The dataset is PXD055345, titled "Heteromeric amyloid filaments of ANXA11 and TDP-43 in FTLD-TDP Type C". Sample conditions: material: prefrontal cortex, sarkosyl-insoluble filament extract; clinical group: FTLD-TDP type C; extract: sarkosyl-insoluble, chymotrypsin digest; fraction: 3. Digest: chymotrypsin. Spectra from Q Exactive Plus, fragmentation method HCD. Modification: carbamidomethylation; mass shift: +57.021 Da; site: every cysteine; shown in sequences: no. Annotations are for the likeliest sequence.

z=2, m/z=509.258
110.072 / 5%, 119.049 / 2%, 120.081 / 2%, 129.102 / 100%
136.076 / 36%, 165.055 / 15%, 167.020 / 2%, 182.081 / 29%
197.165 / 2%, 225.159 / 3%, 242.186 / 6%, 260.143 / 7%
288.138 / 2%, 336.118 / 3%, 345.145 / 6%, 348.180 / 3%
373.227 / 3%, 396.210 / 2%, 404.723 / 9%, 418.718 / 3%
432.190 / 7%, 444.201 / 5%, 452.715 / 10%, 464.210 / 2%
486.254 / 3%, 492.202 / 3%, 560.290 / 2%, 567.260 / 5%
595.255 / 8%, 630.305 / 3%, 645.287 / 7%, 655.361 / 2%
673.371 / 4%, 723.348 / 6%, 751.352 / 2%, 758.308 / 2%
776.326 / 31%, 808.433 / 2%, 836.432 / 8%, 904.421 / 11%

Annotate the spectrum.
y1	182.081
y2	345.145
y5	645.287
y6	776.326
y7	904.421
y7 2+	452.715
b2	242.186
b3	373.227
b6	673.371
b7	836.432
b7 2+	418.718
y7-NH3 2+	444.201
b2-NH3	225.159
b6-H2O	655.361
a7	808.433
internal KM	260.143
internal GDY	336.118
internal MKGD	432.190
internal KGDY	464.210
imm(Y)	136.076

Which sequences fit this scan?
{"LKMKGDYY": "confident"}

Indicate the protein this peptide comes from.
14-3-3 protein eta (YWHAH, Q04917), residues 124 to 131 (other genes whose proteins hold it: 3).

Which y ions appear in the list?
y1, y2, y5, y6 and y7.

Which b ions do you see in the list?
b2, b3, b6 and b7.